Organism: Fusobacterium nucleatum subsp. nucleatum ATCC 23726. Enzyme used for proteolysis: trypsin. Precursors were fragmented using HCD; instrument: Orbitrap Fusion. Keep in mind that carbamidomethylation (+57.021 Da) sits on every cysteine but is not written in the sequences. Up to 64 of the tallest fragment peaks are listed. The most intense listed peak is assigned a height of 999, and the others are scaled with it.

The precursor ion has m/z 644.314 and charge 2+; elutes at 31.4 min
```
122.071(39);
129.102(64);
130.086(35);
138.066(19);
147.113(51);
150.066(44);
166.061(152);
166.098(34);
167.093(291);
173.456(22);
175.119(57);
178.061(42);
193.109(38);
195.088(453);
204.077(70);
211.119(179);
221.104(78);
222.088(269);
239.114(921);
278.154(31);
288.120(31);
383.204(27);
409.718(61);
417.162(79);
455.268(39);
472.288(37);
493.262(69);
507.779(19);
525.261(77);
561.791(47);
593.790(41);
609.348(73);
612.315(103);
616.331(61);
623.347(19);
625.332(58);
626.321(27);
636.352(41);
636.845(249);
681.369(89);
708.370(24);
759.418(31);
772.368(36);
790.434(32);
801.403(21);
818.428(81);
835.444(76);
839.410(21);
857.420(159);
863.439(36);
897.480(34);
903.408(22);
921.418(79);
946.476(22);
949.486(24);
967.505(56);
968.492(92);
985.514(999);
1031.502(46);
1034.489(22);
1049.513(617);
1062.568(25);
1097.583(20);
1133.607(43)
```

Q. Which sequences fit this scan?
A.
1) THPERLEM[Oxidation]MK (very likely, 95%)

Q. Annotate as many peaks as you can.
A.
m/z 985.51: y8-CH4SO
m/z 239.11: b2
m/z 1049.51: y8
m/z 211.12: a2
m/z 612.32: precursor-CH4SO++
m/z 221.10: b2-H2O
m/z 525.26: y8++
m/z 835.44: a7
m/z 493.26: y8-CH4SO++
m/z 129.10: y1-H2O
m/z 625.33: int. PERLE
m/z 147.11: y1
m/z 561.79: y9-CH4SO++
m/z 1031.50: y8-H2O
m/z 593.79: y9++
m/z 772.37: int. PERLEM[Oxidation]
m/z 863.44: b7
m/z 130.09: y1-NH3
m/z 759.42: y6-CH4SO
m/z 278.15: y2
m/z 383.20: int. PER
m/z 946.48: b8-CH4SO

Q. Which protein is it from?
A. Large ribosomal subunit protein bL33 (rpmG, Q8RHH9), residues 25 to 34.

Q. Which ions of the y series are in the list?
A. y1, y2, y8 and y9.